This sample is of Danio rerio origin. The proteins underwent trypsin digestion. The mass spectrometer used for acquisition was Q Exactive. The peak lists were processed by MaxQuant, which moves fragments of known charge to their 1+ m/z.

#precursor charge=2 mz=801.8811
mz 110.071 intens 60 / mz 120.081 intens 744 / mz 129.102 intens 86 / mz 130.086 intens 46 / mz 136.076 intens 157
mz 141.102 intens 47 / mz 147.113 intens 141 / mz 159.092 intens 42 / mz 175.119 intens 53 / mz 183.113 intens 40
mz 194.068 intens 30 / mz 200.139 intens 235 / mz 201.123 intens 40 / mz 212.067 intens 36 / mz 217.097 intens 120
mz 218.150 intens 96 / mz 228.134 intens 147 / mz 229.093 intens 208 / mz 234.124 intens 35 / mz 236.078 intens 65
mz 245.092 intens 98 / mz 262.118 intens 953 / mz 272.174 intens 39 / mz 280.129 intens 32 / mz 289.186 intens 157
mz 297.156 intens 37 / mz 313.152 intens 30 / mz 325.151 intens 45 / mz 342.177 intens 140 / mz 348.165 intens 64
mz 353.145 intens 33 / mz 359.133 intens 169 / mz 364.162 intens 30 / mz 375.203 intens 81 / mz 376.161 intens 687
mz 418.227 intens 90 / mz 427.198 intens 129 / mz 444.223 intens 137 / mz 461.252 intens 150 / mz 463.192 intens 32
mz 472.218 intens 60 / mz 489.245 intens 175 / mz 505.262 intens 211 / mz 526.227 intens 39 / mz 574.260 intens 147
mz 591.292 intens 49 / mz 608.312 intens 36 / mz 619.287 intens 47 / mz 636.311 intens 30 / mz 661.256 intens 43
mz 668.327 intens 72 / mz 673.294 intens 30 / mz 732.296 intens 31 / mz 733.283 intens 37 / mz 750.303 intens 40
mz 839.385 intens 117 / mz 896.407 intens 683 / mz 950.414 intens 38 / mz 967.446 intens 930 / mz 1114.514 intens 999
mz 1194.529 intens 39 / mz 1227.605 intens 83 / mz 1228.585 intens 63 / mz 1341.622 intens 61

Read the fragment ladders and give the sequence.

The neutral mass of the precursor (m/z 801.8811, 2+) is 1601.748 Da.

y ladder as read from the C-terminus, with water plus a proton (19.018) as the base:
y1 147.113: +128.095 = K
y2 218.150: +71.037 = A
y3 289.186: +71.036 = A
y4 418.227: +129.041 = E
y5 505.262: +87.035 = S
y6 668.327: +163.065 = Y
y8 839.385: +171.058 = a gap, perhaps G + N
y9 896.407: +57.022 = G
y10 967.446: +71.039 = A
y11 1114.514: +147.068 = F
y12 1227.605: +113.091 = L/I
How far from the last y ion to MH+? 375.15 = a gap, not read here

b fragments, read from the N-terminus, starting with one proton (1.007):
b2 262.118: +261.111 = a gap, perhaps F + N
b3 376.161: +114.043 = N
b4 489.245: +113.084 = L/I
b5 636.311: +147.066 = F

Together the steps give <gap 261.111>NLFAG<gap 171.058>YSEAAK, with each open stretch written as its mass. I and L are not distinguished.

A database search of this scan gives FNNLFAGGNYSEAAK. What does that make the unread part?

261.111 = FN (calculated 261.111)
171.058 = GN (calculated 171.064)
Total: 1601.747 Da calculated, 1601.748 Da from the precursor.

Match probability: 0.99
Matched peaks:
120.081 → Imm-F
129.102 → y_1-H2O
130.086 → y_1-NH3
136.076 → Imm-Y
147.113 → y_1
200.139 → y_2-H2O
201.123 → y_2-NH3
218.150 → y_2
228.134 → int(NL)
229.093 → int(NN)
234.124 → a_2
245.092 → b_2-NH3
262.118 → b_2
289.186 → y_3
342.177 → int(NNL)
348.165 → a_3
359.133 → b_3-NH3
375.203 → int(NLF)
376.161 → b_3
418.227 → y_4
461.252 → a_4
472.218 → b_4-NH3
489.245 → b_4
505.262 → y_5
619.287 → b_5-NH3
636.311 → b_5
668.327 → y_6
839.385 → y_8
896.407 → y_9
950.414 → y_10-NH3
967.446 → y_10
1114.514 → y_11
1227.605 → y_12